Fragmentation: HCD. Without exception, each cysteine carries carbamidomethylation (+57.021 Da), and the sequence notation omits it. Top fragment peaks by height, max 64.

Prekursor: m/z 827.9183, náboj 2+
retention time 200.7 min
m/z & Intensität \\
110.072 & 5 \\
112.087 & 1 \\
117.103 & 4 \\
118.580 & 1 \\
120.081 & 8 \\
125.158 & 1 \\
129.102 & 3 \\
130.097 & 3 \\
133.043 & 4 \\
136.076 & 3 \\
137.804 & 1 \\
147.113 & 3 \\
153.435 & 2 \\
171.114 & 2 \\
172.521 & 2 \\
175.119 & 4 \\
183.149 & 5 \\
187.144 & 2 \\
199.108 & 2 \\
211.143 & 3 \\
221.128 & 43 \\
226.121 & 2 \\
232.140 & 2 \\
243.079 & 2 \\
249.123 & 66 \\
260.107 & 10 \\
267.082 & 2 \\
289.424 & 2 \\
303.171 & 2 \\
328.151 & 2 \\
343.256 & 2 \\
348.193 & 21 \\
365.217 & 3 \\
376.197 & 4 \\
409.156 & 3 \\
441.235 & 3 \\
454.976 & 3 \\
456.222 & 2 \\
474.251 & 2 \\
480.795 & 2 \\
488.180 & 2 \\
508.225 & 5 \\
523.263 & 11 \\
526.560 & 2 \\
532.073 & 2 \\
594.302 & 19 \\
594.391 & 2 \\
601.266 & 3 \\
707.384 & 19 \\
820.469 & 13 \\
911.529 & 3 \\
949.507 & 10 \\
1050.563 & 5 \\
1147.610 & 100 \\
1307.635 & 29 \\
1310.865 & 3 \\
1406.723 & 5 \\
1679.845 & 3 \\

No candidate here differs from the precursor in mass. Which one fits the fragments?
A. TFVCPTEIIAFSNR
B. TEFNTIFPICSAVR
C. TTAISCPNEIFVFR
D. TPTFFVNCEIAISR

Pick A, TFVCPTEIIAFSNR. Matching b and y ions: 14 for A, 2 for B, 2 for C and 3 for D.

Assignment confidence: very strong, 99%
Labelled peaks: 1147.610 y10+; 249.123 b2+; 221.128 a2+; 1307.635 y11+; 348.193 b3+; 594.302 y5+; 707.384 y6+; 820.469 y7+; 523.263 y4+; 260.107 int VC; 949.507 y8+; 120.081 imm F; 508.225 b4+; 1050.563 y9+; 1406.723 y12+; 133.043 imm C(cam); 175.119 y1+; 376.197 y3+; 441.235 int PTEI; 488.180 int CPTE; 328.151 int PTE; 171.114 int PT-CO; 199.108 int PT; 112.087 imm R-NH3